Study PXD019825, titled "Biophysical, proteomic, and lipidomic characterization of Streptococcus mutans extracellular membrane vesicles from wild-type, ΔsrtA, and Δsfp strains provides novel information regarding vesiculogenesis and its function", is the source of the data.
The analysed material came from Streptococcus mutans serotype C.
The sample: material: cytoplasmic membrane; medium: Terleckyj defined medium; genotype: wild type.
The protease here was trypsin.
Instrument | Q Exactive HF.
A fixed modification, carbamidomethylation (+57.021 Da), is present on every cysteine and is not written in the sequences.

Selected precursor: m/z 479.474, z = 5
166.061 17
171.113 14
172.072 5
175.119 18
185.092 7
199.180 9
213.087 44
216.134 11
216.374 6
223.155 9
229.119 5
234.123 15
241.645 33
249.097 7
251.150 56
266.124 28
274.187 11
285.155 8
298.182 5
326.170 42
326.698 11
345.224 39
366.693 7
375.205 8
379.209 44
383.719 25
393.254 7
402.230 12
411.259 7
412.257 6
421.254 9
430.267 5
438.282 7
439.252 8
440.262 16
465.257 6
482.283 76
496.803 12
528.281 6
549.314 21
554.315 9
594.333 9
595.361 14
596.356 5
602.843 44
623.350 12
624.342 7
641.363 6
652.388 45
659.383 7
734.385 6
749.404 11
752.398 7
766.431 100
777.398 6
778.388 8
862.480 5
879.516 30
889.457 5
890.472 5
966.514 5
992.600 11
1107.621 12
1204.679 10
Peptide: GLIHQPNTSKLPDLINGIHAVR (99%)
Formula: C106H177N33O30; Share of listed intensity explained: 85%; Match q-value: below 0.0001; Protein match: Phospho-2-dehydro-3-deoxyheptonate aldolase (IGS65_009270, A0AAX1K274); Protein's organism: Streptococcus mutans; Measured neutral mass: 2392.334 Da
Ion assignments:
y1: 175.119
y2: 274.187
y3: 345.224
y4: 482.283
y4^2: 241.645
y5: 595.361
y6: 652.388
y6^2: 326.698
y7: 766.431
y7^2: 383.719
y8: 879.516
y8^2: 440.262
y9: 992.600
y9^2: 496.803
y10: 1107.621
y10^2: 554.315
y11: 1204.679
y11^2: 602.843
y11^3: 402.230
y12^2: 659.383
b2: 171.113
b4: 421.254
b5: 549.314
y4-NH3: 465.257
y7-NH3: 749.404
y7-NH3^2: 375.205
y8-NH3: 862.480
y11-NH3^2: 594.333
int. NG: 172.072
int. PD-CO: 185.092
int. PD: 213.087
int. SK: 216.134
int. IH-CO: 223.155
int. DL: 229.119
int. IH: 251.150
int. HQ: 266.124
int. ING: 285.155
int. LPD: 326.170
int. IHQ: 379.209
int. TSKL: 430.267
int. LPDL: 439.252
int. PNTSKL: 641.363